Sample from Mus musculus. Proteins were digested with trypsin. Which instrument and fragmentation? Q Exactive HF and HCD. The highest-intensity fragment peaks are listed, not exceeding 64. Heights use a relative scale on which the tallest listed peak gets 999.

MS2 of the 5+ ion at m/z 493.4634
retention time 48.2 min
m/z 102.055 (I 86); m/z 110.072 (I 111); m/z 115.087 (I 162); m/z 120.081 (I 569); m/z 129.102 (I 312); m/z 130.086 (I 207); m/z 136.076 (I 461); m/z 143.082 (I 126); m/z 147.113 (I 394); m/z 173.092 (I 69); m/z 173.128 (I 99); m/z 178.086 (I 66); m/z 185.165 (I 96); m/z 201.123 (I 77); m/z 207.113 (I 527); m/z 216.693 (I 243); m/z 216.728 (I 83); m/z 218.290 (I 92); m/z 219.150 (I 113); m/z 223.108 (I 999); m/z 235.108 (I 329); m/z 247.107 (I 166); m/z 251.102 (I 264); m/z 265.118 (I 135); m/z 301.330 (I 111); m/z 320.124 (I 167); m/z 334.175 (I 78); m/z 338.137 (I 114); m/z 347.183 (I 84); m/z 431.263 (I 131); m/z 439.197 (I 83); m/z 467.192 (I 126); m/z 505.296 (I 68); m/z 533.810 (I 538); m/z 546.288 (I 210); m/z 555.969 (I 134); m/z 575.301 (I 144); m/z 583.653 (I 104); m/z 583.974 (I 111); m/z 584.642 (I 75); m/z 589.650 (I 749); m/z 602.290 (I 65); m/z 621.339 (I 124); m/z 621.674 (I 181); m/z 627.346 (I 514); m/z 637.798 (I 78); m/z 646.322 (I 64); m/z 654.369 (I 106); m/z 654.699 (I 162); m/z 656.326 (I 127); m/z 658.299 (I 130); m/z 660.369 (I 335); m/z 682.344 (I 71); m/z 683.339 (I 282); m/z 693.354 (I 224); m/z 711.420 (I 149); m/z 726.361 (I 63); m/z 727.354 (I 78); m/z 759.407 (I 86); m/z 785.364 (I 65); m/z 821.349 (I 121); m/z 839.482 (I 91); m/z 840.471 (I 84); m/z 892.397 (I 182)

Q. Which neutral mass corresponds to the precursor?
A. Neutral mass = 5 × (m/z − 1.00728) = 2462.281 Da.

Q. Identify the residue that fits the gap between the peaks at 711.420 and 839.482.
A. Here the gap is 128.062, a match for glutamine (Q) with its residue mass of 128.059.

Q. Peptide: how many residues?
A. 23 residues long.

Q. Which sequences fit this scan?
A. SYSFVLTNRGNSAGGLQHRVTAK
Probability correct: 99%
Alternative assignments: none

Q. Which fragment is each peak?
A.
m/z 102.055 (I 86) n/a; m/z 110.072 (I 111) imm. H; m/z 115.087 (I 162) n/a; m/z 120.081 (I 569) imm. F; m/z 129.102 (I 312) y1-H2O+; m/z 130.086 (I 207) y1-NH3+; m/z 136.076 (I 461) imm. Y; m/z 143.082 (I 126) n/a; m/z 147.113 (I 394) y1+; m/z 173.092 (I 69) internal-TA; m/z 173.128 (I 99) n/a; m/z 178.086 (I 66) n/a; m/z 185.165 (I 96) n/a; m/z 201.123 (I 77) y2-NH3+; m/z 207.113 (I 527) internal-SF-CO; m/z 216.693 (I 243) n/a; m/z 216.728 (I 83) n/a; m/z 218.290 (I 92) n/a; m/z 219.150 (I 113) n/a; m/z 223.108 (I 999) a2+; m/z 235.108 (I 329) internal-SF; m/z 247.107 (I 166) n/a; m/z 251.102 (I 264) b2+; m/z 265.118 (I 135) n/a; m/z 301.330 (I 111) n/a; m/z 320.124 (I 167) b3-H2O+; m/z 334.175 (I 78) internal-SFV; m/z 338.137 (I 114) b3+; m/z 347.183 (I 84) n/a; m/z 431.263 (I 131) n/a; m/z 439.197 (I 83) n/a; m/z 467.192 (I 126) b4-H2O+; m/z 505.296 (I 68) y9++; m/z 533.810 (I 538) y10++; m/z 546.288 (I 210) n/a; m/z 555.969 (I 134) y16+++; m/z 575.301 (I 144) n/a; m/z 583.653 (I 104) n/a; m/z 583.974 (I 111) n/a; m/z 584.642 (I 75) n/a; m/z 589.650 (I 749) y17+++; m/z 602.290 (I 65) n/a; m/z 621.339 (I 124) n/a; m/z 621.674 (I 181) n/a; m/z 627.346 (I 514) y18+++; m/z 637.798 (I 78) n/a; m/z 646.322 (I 64) n/a; m/z 654.369 (I 106) n/a; m/z 654.699 (I 162) n/a; m/z 656.326 (I 127) n/a; m/z 658.299 (I 130) n/a; m/z 660.369 (I 335) y19+++; m/z 682.344 (I 71) n/a; m/z 683.339 (I 282) n/a; m/z 693.354 (I 224) n/a; m/z 711.420 (I 149) y6+; m/z 726.361 (I 63) n/a; m/z 727.354 (I 78) n/a; m/z 759.407 (I 86) n/a; m/z 785.364 (I 65) n/a; m/z 821.349 (I 121) n/a; m/z 839.482 (I 91) y7+; m/z 840.471 (I 84) n/a; m/z 892.397 (I 182) n/a

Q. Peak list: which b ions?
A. b2 and b3.

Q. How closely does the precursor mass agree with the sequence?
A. Calculated m/z: 493.4628; error: +1.1 ppm.

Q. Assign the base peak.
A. Assignment for m/z 223.108: a2+, i.e. the first 2 residues (SY), charge 1+, minus CO.